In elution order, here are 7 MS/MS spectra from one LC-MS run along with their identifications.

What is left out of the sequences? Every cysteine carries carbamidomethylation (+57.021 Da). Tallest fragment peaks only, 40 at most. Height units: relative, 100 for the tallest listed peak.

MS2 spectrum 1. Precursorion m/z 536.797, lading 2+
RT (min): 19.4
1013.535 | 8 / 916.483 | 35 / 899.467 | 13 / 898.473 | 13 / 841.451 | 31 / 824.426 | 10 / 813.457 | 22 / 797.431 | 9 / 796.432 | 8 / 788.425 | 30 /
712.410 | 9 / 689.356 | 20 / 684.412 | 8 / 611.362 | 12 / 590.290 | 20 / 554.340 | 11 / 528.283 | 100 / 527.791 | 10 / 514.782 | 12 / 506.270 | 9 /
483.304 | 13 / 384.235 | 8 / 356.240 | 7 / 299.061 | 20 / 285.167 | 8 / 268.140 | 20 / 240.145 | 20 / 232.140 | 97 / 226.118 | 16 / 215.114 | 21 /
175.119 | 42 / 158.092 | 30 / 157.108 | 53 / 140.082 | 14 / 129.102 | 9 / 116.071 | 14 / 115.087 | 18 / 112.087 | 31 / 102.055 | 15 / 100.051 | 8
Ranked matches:
1. RQVVAGTEGR	99%
Explained intensity: 79%; Bonds covered: 9 of 9; Order not shown by the fragments: none
Fragment assignments:
1013.535 | 8 none / 916.483 | 35 y9 / 899.467 | 13 none / 898.473 | 13 b9 / 841.451 | 31 b8 / 824.426 | 10 b8-NH3 / 813.457 | 22 a8 / 797.431 | 9 none / 796.432 | 8 none / 788.425 | 30 y8 /
712.410 | 9 b7 / 689.356 | 20 y7 / 684.412 | 8 a7 / 611.362 | 12 b6 / 590.290 | 20 y6 / 554.340 | 11 b5 / 528.283 | 100 precursor-NH3++ / 527.791 | 10 precursor-H2O++ / 514.782 | 12 none / 506.270 | 9 none /
483.304 | 13 b4 / 384.235 | 8 b3 / 356.240 | 7 a3 / 299.061 | 20 none / 285.167 | 8 b2 / 268.140 | 20 b2-NH3 / 240.145 | 20 none / 232.140 | 97 y2 / 226.118 | 16 none / 215.114 | 21 y2-NH3 /
175.119 | 42 y1 / 158.092 | 30 y1-NH3 / 157.108 | 53 y1-H2O / 140.082 | 14 none / 129.102 | 9 none / 116.071 | 14 none / 115.087 | 18 none / 112.087 | 31 immonium R-NH3 / 102.055 | 15 immonium E / 100.051 | 8 none

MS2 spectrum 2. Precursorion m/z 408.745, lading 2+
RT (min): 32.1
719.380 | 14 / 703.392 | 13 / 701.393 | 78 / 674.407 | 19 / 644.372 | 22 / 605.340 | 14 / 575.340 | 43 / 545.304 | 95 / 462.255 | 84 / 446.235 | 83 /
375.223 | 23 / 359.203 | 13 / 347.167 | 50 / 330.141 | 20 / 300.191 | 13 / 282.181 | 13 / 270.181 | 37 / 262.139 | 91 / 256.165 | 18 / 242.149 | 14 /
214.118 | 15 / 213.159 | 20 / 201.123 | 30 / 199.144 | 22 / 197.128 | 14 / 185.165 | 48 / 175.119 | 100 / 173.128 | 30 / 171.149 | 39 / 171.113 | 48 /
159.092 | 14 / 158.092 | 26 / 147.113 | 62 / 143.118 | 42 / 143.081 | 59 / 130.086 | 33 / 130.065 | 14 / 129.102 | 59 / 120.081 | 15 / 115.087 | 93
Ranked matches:
1. AAVISIDK	99%
Explained intensity: 39%; Bonds covered: 6 of 7; Order not shown by the fragments: none
Fragment assignments:
719.380 | 14 none / 703.392 | 13 none / 701.393 | 78 none / 674.407 | 19 y6 / 644.372 | 22 none / 605.340 | 14 none / 575.340 | 43 y5 / 545.304 | 95 none / 462.255 | 84 y4 / 446.235 | 83 none /
375.223 | 23 y3 / 359.203 | 13 none / 347.167 | 50 none / 330.141 | 20 none / 300.191 | 13 internal VIS / 282.181 | 13 internal VIS-H2O / 270.181 | 37 none / 262.139 | 91 y2 / 256.165 | 18 none / 242.149 | 14 b3 /
214.118 | 15 none / 213.159 | 20 none / 201.123 | 30 none / 199.144 | 22 none / 197.128 | 14 none / 185.165 | 48 none / 175.119 | 100 none / 173.128 | 30 none / 171.149 | 39 none / 171.113 | 48 none /
159.092 | 14 none / 158.092 | 26 none / 147.113 | 62 y1 / 143.118 | 42 none / 143.081 | 59 b2 / 130.086 | 33 y1-NH3 / 130.065 | 14 none / 129.102 | 59 y1-H2O / 120.081 | 15 none / 115.087 | 93 a2

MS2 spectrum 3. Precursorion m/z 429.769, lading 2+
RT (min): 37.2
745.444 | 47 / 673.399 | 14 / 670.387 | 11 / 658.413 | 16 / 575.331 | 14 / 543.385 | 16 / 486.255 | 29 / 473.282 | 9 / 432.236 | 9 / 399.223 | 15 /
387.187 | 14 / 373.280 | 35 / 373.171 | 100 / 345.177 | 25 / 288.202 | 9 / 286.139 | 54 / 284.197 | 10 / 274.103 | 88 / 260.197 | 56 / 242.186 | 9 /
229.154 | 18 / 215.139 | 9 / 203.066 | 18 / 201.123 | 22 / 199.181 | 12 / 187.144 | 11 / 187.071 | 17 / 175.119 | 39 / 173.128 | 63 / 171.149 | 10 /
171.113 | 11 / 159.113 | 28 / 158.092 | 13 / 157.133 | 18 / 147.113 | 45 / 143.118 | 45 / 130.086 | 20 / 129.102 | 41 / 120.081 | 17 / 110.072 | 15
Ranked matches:
1. ISDAVILK	99%
Explained intensity: 65%; Bonds covered: 7 of 7; Order not shown by the fragments: none
Fragment assignments:
745.444 | 47 y7 / 673.399 | 14 none / 670.387 | 11 none / 658.413 | 16 y6 / 575.331 | 14 none / 543.385 | 16 y5 / 486.255 | 29 b5 / 473.282 | 9 none / 432.236 | 9 none / 399.223 | 15 internal DAVI /
387.187 | 14 b4 / 373.280 | 35 y3 / 373.171 | 100 internal SDAV / 345.177 | 25 none / 288.202 | 9 none / 286.139 | 54 internal DAV / 284.197 | 10 internal AVI / 274.103 | 88 internal SDA / 260.197 | 56 y2 / 242.186 | 9 y2-H2O /
229.154 | 18 none / 215.139 | 9 none / 203.066 | 18 none / 201.123 | 22 b2 / 199.181 | 12 none / 187.144 | 11 none / 187.071 | 17 none / 175.119 | 39 none / 173.128 | 63 a2 / 171.149 | 10 none /
171.113 | 11 none / 159.113 | 28 none / 158.092 | 13 none / 157.133 | 18 none / 147.113 | 45 y1 / 143.118 | 45 none / 130.086 | 20 y1-NH3 / 129.102 | 41 y1-H2O / 120.081 | 17 none / 110.072 | 15 none

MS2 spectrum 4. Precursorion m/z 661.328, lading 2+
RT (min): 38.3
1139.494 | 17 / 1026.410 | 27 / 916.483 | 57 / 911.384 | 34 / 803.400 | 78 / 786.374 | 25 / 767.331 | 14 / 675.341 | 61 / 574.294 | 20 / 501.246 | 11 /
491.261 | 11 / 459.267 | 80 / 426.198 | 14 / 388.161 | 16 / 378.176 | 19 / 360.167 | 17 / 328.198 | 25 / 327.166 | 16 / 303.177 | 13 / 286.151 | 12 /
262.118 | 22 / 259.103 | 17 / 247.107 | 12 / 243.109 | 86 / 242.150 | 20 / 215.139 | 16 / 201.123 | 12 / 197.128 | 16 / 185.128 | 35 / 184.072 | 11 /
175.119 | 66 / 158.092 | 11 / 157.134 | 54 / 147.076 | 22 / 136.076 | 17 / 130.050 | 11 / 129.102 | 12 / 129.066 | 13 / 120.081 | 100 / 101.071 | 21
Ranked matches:
1. GSGGFLQTDGVQR	99%
Explained intensity: 56%; Bonds covered: 8 of 12; Order not shown by the fragments: G1-G4, G10-V11
Fragment assignments:
1139.494 | 17 none / 1026.410 | 27 none / 916.483 | 57 y8 / 911.384 | 34 none / 803.400 | 78 y7 / 786.374 | 25 y7-NH3 / 767.331 | 14 none / 675.341 | 61 y6 / 574.294 | 20 y5 / 501.246 | 11 b6-H2O /
491.261 | 11 none / 459.267 | 80 y4 / 426.198 | 14 none / 388.161 | 16 b5-H2O / 378.176 | 19 none / 360.167 | 17 none / 328.198 | 25 none / 327.166 | 16 none / 303.177 | 13 y2 / 286.151 | 12 y2-NH3 /
262.118 | 22 internal GGF / 259.103 | 17 b4 / 247.107 | 12 none / 243.109 | 86 none / 242.150 | 20 internal LQ / 215.139 | 16 none / 201.123 | 12 none / 197.128 | 16 none / 185.128 | 35 none / 184.072 | 11 b3-H2O /
175.119 | 66 y1 / 158.092 | 11 y1-NH3 / 157.134 | 54 none / 147.076 | 22 none / 136.076 | 17 none / 130.050 | 11 none / 129.102 | 12 none / 129.066 | 13 none / 120.081 | 100 immonium F / 101.071 | 21 immonium Q

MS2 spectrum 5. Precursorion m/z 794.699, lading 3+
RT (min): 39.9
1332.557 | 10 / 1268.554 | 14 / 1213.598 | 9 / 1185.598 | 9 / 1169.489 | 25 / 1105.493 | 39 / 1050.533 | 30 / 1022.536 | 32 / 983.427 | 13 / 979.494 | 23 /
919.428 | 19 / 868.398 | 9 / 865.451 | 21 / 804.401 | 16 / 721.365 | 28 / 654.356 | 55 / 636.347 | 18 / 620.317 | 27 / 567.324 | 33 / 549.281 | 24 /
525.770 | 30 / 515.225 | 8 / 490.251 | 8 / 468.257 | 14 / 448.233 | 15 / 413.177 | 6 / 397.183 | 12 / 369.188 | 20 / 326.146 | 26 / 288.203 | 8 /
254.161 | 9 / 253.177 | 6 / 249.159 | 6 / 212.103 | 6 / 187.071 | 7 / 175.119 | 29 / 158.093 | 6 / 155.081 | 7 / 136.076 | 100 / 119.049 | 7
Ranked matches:
1. RPDVVSPGGNAYGEDM(ox)TATCLR	99%
Explained intensity: 96%; Bonds covered: 17 of 21; Order not shown by the fragments: R1-P2, P7-G9, G13-E14
Fragment assignments:
1332.557 | 10 y11 / 1268.554 | 14 y11-CH4SO / 1213.598 | 9 b12 / 1185.598 | 9 a12 / 1169.489 | 25 y10 / 1105.493 | 39 y10-CH4SO / 1050.533 | 30 b11 / 1022.536 | 32 a11 / 983.427 | 13 y8 / 979.494 | 23 b10 /
919.428 | 19 y8-CH4SO / 868.398 | 9 y7 / 865.451 | 21 b9 / 804.401 | 16 y7-CH4SO / 721.365 | 28 y6 / 654.356 | 55 b6 / 636.347 | 18 b6-H2O / 620.317 | 27 y5 / 567.324 | 33 b5 / 549.281 | 24 y4 /
525.770 | 30 b11++ / 515.225 | 8 none / 490.251 | 8 b10++ / 468.257 | 14 b4 / 448.233 | 15 y3 / 413.177 | 6 none / 397.183 | 12 internal PGGNA / 369.188 | 20 b3 / 326.146 | 26 internal PGGN / 288.203 | 8 y2 /
254.161 | 9 b2 / 253.177 | 6 none / 249.159 | 6 none / 212.103 | 6 internal PGG / 187.071 | 7 internal GE / 175.119 | 29 y1 / 158.093 | 6 y1-NH3 / 155.081 | 7 internal PG / 136.076 | 100 immonium Y / 119.049 | 7 none

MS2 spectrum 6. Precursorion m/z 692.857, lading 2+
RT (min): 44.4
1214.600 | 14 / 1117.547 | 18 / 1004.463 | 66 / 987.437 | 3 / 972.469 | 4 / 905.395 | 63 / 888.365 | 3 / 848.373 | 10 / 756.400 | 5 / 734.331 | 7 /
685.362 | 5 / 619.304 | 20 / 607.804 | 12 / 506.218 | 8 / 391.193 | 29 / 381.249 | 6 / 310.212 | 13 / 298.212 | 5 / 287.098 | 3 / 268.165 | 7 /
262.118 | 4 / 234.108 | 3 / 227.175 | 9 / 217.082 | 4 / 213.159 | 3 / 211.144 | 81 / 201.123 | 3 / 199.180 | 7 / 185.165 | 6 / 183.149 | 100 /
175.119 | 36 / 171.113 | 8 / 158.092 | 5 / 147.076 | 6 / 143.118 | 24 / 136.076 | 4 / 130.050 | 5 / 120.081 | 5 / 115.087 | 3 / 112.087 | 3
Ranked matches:
1. AVPLVGNDIDTDR	99%
Explained intensity: 89%; Bonds covered: 10 of 12; Order not shown by the fragments: A1-V2, T11-D12
Fragment assignments:
1214.600 | 14 y11 / 1117.547 | 18 y10 / 1004.463 | 66 y9 / 987.437 | 3 y9-NH3 / 972.469 | 4 none / 905.395 | 63 y8 / 888.365 | 3 y8-NH3 / 848.373 | 10 y7 / 756.400 | 5 none / 734.331 | 7 y6 /
685.362 | 5 none / 619.304 | 20 y5 / 607.804 | 12 y11++ / 506.218 | 8 y4 / 391.193 | 29 y3 / 381.249 | 6 b4 / 310.212 | 13 internal VPL / 298.212 | 5 none / 287.098 | 3 internal GND / 268.165 | 7 b3 /
262.118 | 4 none / 234.108 | 3 none / 227.175 | 9 none / 217.082 | 4 internal DT / 213.159 | 3 internal LV / 211.144 | 81 internal PL / 201.123 | 3 none / 199.180 | 7 none / 185.165 | 6 internal LV-CO / 183.149 | 100 internal PL-CO /
175.119 | 36 y1 / 171.113 | 8 b2 / 158.092 | 5 y1-NH3 / 147.076 | 6 none / 143.118 | 24 a2 / 136.076 | 4 none / 130.050 | 5 none / 120.081 | 5 none / 115.087 | 3 none / 112.087 | 3 immonium R-NH3

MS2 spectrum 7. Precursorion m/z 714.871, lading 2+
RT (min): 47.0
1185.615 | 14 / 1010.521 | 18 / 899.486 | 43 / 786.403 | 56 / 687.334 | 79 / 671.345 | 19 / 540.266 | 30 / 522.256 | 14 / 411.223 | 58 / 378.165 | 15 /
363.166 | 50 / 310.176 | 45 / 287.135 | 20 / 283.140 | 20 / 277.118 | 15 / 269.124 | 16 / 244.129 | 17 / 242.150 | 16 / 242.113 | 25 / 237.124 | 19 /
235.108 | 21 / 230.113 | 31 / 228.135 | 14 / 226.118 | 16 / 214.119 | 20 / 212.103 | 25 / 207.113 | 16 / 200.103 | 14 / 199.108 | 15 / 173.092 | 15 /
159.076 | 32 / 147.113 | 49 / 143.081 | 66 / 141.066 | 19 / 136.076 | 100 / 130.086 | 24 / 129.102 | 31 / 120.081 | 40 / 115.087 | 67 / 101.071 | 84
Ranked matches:
1. AATGTQLVFETYK	99%
Explained intensity: 83%; Bonds covered: 9 of 12; Order not shown by the fragments: G4-Q6
Fragment assignments:
1185.615 | 14 y10 / 1010.521 | 18 y8-NH3 / 899.486 | 43 y7 / 786.403 | 56 y6 / 687.334 | 79 y5 / 671.345 | 19 none / 540.266 | 30 y4 / 522.256 | 14 y4-H2O / 411.223 | 58 y3 / 378.165 | 15 internal FET /
363.166 | 50 none / 310.176 | 45 y2 / 287.135 | 20 internal GTQ / 283.140 | 20 b4-H2O / 277.118 | 15 internal FE / 269.124 | 16 internal GTQ-H2O / 244.129 | 17 b3 / 242.150 | 16 internal QL / 242.113 | 25 none / 237.124 | 19 none /
235.108 | 21 none / 230.113 | 31 internal TQ / 228.135 | 14 none / 226.118 | 16 b3-H2O / 214.119 | 20 none / 212.103 | 25 internal TQ-H2O / 207.113 | 16 none / 200.103 | 14 none / 199.108 | 15 none / 173.092 | 15 internal AT /
159.076 | 32 internal TG / 147.113 | 49 y1 / 143.081 | 66 b2 / 141.066 | 19 internal TG-H2O / 136.076 | 100 immonium Y / 130.086 | 24 y1-NH3 / 129.102 | 31 y1-H2O / 120.081 | 40 immonium F / 115.087 | 67 a2 / 101.071 | 84 immonium Q

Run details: The sample comes from Synechococcus elongatus PCC 7942 = FACHB-805. Sample conditions: strain: PCC 7942; material: isolated thylakoid membranes; genotype: wild type; medium: BG11; treatment: growth light (40 µmol photons m-2 s-1); time: 14 days. Proteins were subjected to digestion with trypsin. Analysis was carried out on Q Exactive.